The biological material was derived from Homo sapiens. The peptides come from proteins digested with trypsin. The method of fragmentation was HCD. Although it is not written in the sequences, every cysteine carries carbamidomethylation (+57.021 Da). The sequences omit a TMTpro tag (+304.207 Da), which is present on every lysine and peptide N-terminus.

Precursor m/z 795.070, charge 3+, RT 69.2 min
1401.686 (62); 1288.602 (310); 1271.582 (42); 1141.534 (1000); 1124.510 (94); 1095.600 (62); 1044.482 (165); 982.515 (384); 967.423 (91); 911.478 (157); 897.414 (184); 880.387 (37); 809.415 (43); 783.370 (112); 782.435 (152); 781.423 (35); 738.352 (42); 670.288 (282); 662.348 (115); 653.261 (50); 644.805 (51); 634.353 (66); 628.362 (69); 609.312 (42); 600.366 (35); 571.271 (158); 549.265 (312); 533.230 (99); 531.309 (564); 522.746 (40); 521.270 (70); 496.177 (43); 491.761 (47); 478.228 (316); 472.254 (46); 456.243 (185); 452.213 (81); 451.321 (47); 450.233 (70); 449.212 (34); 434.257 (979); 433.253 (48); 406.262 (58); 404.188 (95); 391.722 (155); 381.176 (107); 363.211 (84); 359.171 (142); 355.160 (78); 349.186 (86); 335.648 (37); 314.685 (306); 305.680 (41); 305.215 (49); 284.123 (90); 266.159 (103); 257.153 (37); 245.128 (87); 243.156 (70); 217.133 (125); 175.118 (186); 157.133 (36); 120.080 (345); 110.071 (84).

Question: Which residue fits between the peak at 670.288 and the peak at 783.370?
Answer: The difference is 113.082, which corresponds to leucine or isoleucine (L/I), residue mass 113.084.

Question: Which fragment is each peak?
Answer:
m/z 175.118: y1 +R
m/z 404.188: y3 +ND
m/z 533.230: y4 +E
m/z 670.288: y5 +H
m/z 335.648: y5(2+)
m/z 783.370: y6 +I
m/z 897.414: y7 +N
m/z 449.212: y7(2+)
m/z 1044.482: y8 +F
m/z 522.746: y8(2+)
m/z 1141.534: y9 +P
m/z 571.271: y9(2+)
m/z 1288.602: y10 +F
m/z 644.805: y10(2+)
m/z 1401.686: y11 +I
m/z 434.257: b1 +E
m/z 531.309: b2 +P
m/z 628.362: b3 +P
m/z 782.435: b5 +PG
m/z 911.478: b6 +E
m/z 982.515: b7 +A
m/z 1095.600: b8 +I
m/z 653.261: y5-17
m/z 880.387: y7-17
m/z 1124.510: y9-17
m/z 1271.582: y10-17
m/z 406.262: a1
m/z 600.366: a3
m/z 217.133: int(FP-28)
m/z 245.128: int(FP)
m/z 284.123: int(PGE)
m/z 349.186: int(PPPG)
m/z 355.160: int(PGEA)
m/z 359.171: int(PFN)
m/z 381.176: int(PPGE)
m/z 452.213: int(PPGEA)
m/z 472.254: int(PFNI)
m/z 478.228: int(PPPGE)
m/z 496.177: int(HEND)
m/z 549.265: int(PPPGEA)
m/z 609.312: int(PFNIH)
m/z 738.352: int(PFNIHE)
m/z 110.071: immonium H
m/z 120.080: immonium F
m/z 305.215: whole tag

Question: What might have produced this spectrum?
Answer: EPPPGEAIFPFNIHENDR (99%)

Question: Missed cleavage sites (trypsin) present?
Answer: Count: 0.